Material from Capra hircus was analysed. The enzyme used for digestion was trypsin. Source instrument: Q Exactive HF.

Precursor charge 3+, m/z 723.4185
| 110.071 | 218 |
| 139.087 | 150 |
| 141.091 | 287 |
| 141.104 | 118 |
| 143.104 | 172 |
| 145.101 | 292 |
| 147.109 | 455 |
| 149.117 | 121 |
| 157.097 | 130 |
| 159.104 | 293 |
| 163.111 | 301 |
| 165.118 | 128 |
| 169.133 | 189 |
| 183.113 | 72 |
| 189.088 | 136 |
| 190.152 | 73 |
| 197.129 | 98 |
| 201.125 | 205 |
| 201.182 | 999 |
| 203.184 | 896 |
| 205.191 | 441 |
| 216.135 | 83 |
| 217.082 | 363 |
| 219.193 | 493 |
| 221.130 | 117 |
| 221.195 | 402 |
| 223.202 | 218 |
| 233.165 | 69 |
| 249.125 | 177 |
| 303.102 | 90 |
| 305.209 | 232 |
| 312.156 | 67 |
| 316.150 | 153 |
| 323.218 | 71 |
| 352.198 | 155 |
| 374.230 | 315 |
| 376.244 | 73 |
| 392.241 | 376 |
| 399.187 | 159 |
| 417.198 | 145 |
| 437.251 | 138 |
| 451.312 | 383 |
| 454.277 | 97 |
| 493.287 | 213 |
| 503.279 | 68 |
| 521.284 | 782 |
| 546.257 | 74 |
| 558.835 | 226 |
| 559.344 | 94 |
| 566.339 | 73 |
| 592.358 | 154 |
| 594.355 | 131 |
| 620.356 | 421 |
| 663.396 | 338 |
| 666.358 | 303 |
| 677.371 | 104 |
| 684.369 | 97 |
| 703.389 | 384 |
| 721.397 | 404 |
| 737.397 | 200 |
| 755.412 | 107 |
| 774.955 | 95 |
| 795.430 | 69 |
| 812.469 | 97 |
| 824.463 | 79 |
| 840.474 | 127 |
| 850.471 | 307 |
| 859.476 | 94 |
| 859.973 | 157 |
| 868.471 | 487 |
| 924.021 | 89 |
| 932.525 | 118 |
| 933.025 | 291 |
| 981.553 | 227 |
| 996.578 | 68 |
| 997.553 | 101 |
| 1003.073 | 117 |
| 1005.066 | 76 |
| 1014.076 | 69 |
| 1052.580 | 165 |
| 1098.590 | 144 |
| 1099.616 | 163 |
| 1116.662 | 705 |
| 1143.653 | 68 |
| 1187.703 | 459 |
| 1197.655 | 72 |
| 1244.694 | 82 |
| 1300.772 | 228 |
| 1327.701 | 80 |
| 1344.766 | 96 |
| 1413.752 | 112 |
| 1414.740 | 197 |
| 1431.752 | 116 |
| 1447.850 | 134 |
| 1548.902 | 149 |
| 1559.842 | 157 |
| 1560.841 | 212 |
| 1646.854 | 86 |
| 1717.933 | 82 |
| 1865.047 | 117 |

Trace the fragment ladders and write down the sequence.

The precursor ion (m/z 723.4185, charge 3+) has a neutral mass of 2167.234 Da.

With water plus a proton (19.018) as the starting point, the y ladder from the C-terminus reads:
y1 451.312: +432.294 = K(+304.21)
y2 566.339: +115.027 = D
y3 663.396: +97.057 = P
y 1116.662: +453.266 = an open gap
y 1187.703: +71.041 = A
y 1300.772: +113.069 = L/I
y 1447.850: +147.078 = F
y 1548.902: +101.052 = T
From the end of the y ladder to the whole peptide (MH+): 619.34 = tentatively E + W, after taking off the terminal +304.21, order unknown

b series, reading in from the N-terminus, initial value a proton (1.007):
b1 392.241: +391.234 = S with the terminal +304.21
b2 521.284: +129.043 = E
b3 620.356: +99.072 = V
b4 721.397: +101.041 = T
b5 868.471: +147.074 = F
b6 981.553: +113.082 = L/I
b7 1052.580: +71.027 = A
b 1717.933: +665.353 = an open gap
Delta mass, final b ion to full peptide (MH+ minus water): 432.30 = K(+304.21)

Combined: [iTRAQ8plex]-SEVTFLA[gap 453.266]PDK[iTRAQ8plex]. These steps give only the mass of each gap. Read L as L or I.

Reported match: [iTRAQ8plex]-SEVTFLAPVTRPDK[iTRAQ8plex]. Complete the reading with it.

The gap of 453.266 is PVTR, calculated 453.270.
Peptide mass: 2167.246 Da (calculated).

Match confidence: very high
Peak annotations: b2 = 521.284, y7 = 1116.662, b5 = 868.471, y8 = 1187.703, b3 = 620.356, b4 = 721.397, b4-H2O = 703.389, y1 = 451.312, b1 = 392.241, y3 = 663.396, b5-H2O = 850.471, int PVTRPD = 666.358, intact tag = 305.209, y9 = 1300.772, b6 = 981.553, y7++ = 558.835, a2 = 493.287, b7 = 1052.580, b13++ isotope = 859.973, a3 = 592.358, y11 = 1548.902, y10 = 1447.850, y8++ = 594.355, a5 = 840.474, int PVTR = 454.277, y11++ = 774.955, b13++ = 859.476, b13 = 1717.933, y2 = 566.339, b2-H2O = 503.279